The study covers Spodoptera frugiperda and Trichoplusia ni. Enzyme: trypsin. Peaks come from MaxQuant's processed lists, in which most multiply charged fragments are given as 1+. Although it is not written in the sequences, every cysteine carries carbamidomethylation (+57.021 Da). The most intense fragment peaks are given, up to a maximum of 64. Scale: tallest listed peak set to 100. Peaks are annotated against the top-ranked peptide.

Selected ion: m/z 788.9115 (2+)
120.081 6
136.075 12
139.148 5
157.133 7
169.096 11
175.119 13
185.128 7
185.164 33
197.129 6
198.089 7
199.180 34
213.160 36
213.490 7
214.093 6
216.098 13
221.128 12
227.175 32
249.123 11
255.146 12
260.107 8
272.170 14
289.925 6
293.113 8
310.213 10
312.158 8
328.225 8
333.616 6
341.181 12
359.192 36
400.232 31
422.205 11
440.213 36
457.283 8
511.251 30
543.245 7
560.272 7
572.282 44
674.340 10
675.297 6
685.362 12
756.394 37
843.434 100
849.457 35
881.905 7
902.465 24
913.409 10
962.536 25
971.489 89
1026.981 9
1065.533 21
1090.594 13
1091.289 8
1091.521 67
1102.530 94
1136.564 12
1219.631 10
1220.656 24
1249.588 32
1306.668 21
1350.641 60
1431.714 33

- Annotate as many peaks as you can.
  - 175.119: y1
- 272.170: y2
- 400.232: y3
- 572.282: y5
- 685.362: y6
- 756.394: y7
- 843.434: y8
- 971.489: y9
- 1102.530: y10
- 1249.588: y11
- 1350.641: y12
- 227.175: b2
- 328.225: b3
- 255.146: y2-NH3
- 310.213: b3-H2O
- 457.283: b4-H2O
- 199.180: a2
- 157.133: internal AL-CO
- 185.128: internal AL
- 198.089: internal QS-H2O
- 216.098: internal QS
- 221.128: internal TF-CO
- 249.123: internal TF
- 260.107: internal MQ
- 120.081: imm F

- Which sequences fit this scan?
  LLTFMQSALGDQPR [99%]

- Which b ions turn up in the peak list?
  b2 and b3.

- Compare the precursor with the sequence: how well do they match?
  m/z (calc) = 788.9112; error = +0.3 ppm.

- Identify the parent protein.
  U5 small nuclear ribonucleoprotein 200 kDa helicase (LOC118278594, A0A9R0F426, Spodoptera frugiperda), residues 114 to 127; it is shared, with other genes numbering 1.